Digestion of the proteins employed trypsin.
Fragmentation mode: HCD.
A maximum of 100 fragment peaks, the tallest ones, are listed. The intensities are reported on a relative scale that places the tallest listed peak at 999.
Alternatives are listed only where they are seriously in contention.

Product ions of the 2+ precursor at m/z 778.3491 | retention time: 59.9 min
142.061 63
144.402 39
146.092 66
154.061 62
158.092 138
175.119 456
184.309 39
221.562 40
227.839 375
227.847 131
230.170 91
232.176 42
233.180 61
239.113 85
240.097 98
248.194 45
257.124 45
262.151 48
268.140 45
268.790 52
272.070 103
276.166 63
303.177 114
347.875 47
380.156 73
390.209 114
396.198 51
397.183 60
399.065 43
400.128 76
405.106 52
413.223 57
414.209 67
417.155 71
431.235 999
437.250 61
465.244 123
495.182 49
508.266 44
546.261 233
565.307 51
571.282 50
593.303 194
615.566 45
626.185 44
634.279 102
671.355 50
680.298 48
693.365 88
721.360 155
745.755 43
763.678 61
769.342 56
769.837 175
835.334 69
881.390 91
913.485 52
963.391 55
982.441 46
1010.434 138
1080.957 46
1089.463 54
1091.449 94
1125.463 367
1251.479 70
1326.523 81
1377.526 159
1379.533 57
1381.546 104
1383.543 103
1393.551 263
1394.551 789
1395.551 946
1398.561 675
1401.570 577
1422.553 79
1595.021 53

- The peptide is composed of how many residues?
  Residue count: 9.

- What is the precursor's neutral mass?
  Result 1554.684 Da; calc: (m/z − 1.00728) × 2.

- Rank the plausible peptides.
  (tmtpro)-C(cam)QQC(cam)EDQQR, 99%

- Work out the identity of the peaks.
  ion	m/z
y1-NH3	158.092
y1	175.119
y2	303.177
int. C(cam)ED	405.106
y3-H2O	413.223
y3-NH3	414.209
int. QQC(cam)	417.155
y3	431.235
a1	437.250
b1	465.244
y4	546.261
a2	565.307
b2	593.303
a3	693.365
b3	721.360
precursor-H2O++	769.342
precursor-NH3++	769.837
y6	835.334
b4	881.390
y7	963.391
a5	982.441
b5	1010.434
y8	1091.449
b6	1125.463